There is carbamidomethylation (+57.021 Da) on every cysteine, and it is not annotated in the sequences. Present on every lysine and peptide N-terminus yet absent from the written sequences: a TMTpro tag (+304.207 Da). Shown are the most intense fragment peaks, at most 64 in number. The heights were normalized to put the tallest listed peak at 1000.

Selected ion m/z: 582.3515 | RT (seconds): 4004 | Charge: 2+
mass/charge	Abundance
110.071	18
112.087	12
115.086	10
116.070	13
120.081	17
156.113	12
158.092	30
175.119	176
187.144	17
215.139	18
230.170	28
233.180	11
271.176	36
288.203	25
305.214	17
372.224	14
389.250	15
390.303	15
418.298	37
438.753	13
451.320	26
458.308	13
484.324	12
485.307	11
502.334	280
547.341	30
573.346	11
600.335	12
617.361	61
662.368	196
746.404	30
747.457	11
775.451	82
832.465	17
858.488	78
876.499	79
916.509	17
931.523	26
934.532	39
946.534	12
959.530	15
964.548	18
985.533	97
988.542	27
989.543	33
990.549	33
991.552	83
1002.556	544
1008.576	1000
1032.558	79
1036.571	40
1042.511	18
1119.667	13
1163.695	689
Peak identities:
175.119	y1
288.203	y2
389.250	y3
502.334	y4
617.361	y5
746.404	y6
418.298	b1
547.341	b2
662.368	b3
775.451	b4
876.499	b5
158.092	y1-17
271.176	y2-17
372.224	y3-17
484.324	y4-18
485.307	y4-17
600.335	y5-17
858.488	b5-18
390.303	a1
747.457	a4
573.346	parent-18^2
1163.695	parent
112.087	imm R-17
305.214	intact tag
Assignment: LEDLTLR
Est. probability: 99%
PTMs: only the fixed ones; Monoisotopic mass: 1162.6882 Da; Precursor error: +0.2 ppm; Share of listed intensity explained: 46%; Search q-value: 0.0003; From protein: Hypoxia up-regulated protein 1 (Hyou1, Q63617); Position in protein: 723-729; Protein's organism: Rattus norvegicus

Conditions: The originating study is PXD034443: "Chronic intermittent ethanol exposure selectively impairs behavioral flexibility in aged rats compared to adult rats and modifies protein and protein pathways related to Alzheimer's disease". The biological material was derived from Rattus norvegicus. The sample: material: hippocampus; time: young adult (8 weeks old at start); tmt mix: ethanol gavage and water gavage rats; fraction: 24. The protein sample was treated with trypsin for digestion. Analysis was carried out on Q Exactive HF.